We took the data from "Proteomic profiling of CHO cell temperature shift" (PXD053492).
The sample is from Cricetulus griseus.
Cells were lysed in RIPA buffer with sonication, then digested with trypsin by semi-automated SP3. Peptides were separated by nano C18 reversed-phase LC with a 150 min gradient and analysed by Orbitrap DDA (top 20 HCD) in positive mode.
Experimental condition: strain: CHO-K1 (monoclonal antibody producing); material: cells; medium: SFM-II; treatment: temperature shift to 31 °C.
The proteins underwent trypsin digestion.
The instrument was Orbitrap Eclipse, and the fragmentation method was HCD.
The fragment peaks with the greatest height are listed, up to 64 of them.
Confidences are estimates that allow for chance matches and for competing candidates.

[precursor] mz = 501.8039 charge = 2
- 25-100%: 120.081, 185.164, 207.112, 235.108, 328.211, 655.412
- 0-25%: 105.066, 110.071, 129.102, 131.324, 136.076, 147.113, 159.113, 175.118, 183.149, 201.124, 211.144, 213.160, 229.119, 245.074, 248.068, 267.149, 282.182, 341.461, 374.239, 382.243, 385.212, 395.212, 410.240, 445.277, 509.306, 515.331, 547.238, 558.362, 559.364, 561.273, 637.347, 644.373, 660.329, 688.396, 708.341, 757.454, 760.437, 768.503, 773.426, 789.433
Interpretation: AYIPIAQVK
Reliability: almost certain
PTMs: none
Molecular formula: C48H79N11O12
Precursor mass error: +2.3 ppm
Explained intensity: 58%
Peaks accounted for:
655.412,y6
235.108,b2
207.112,a2
328.211,y6 2+
410.240,PIAQ internal
136.076,imm Y
129.102,y1-H2O
445.277,y4
768.503,y7
282.182,PIA internal
558.362,y5
509.306,PIAQV internal
183.149,IP-CO internal
211.144,IP internal
147.113,y1
374.239,y3